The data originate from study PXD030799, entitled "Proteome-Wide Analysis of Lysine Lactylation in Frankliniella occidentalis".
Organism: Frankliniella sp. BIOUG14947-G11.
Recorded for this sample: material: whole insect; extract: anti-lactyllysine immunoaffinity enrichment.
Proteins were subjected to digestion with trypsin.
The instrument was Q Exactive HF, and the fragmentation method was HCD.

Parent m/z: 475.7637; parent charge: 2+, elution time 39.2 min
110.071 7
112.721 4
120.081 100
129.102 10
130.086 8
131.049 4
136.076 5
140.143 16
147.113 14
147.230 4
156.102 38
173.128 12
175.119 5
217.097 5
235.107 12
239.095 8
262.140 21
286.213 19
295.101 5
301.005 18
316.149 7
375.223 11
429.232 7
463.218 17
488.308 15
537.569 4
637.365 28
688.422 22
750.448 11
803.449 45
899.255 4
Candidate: FDK[Lactyl]LLDK
Match probability: 0.90
Mods: lactylation on K3; Chemical formula: C44H71N9O14; Share of listed intensity explained: 60%; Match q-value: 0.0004
Interpreted peaks:
110.071 7 n/a
112.721 4 n/a
120.081 100 imm F
129.102 10 y1-H2O
130.086 8 y1-NH3
131.049 4 n/a
136.076 5 n/a
140.143 16 n/a
147.113 14 y1
147.230 4 n/a
156.102 38 n/a
173.128 12 n/a
175.119 5 n/a
217.097 5 n/a
235.107 12 a2
239.095 8 n/a
262.140 21 y2
286.213 19 n/a
295.101 5 n/a
301.005 18 n/a
316.149 7 internal-DK[Lactyl]
375.223 11 y3
429.232 7 internal-DK[Lactyl]L
463.218 17 b3
488.308 15 y4
537.569 4 n/a
637.365 28 n/a
688.422 22 y5
750.448 11 n/a
803.449 45 y6
899.255 4 n/a